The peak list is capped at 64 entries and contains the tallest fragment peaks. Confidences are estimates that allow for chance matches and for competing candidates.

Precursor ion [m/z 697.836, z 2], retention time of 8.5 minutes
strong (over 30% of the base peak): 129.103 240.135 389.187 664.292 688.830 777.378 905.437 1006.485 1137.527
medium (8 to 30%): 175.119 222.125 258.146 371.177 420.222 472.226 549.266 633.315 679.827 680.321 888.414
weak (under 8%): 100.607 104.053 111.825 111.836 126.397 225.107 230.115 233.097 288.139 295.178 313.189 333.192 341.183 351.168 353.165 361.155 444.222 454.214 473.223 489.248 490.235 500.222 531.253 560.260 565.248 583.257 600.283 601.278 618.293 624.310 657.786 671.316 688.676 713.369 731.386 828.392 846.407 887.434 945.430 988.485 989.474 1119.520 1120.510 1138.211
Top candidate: EKMTQLDESSAR
How sure: confident, 99%
Modified residues: none; Calculated monoisotopic mass: 1393.6507 Da; Backbone bonds with an ion: 10 of 11; Source protein: Methyl-accepting chemotaxis protein (DEACI_0123, A0A8S0XUJ7); Organism: Acididesulfobacillus acetoxydans
Marked peaks:
175.119 y1
333.192 y3
420.222 y4
549.266 y5
664.292 y6
777.378 y7
905.437 y8
1006.485 y9
1137.527 y10
633.315 y11^2
258.146 b2
389.187 b3
490.235 b4
618.293 b5
731.386 b6
846.407 b7
531.253 y5-18
887.434 y8-18
888.414 y8-17
1119.520 y10-18
1120.510 y10-17
560.260 y10-18^2
624.310 y11-18^2
240.135 b2-18
371.177 b3-18
472.226 b4-18
600.283 b5-18
713.369 b6-18
828.392 b7-18
688.830 precursor-18^2
230.115 int TQ
233.097 int MT
361.155 int MTQ
489.248 int KMTQ
104.053 imm M

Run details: The sample material stems from Acididesulfobacillus acetoxydans. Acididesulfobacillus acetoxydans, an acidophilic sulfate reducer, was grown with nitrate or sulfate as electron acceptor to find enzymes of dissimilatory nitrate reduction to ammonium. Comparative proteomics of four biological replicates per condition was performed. Sample details: strain: DSM 29876; material: cells; medium: anoxic basal medium with glycerol and yeast extract; time: mid-exponential phase; treatment: sulfate as electron acceptor (20 mM sulfate). For digestion, trypsin was used. Instrument: Orbitrap Exploris 480 (fragmentation by HCD).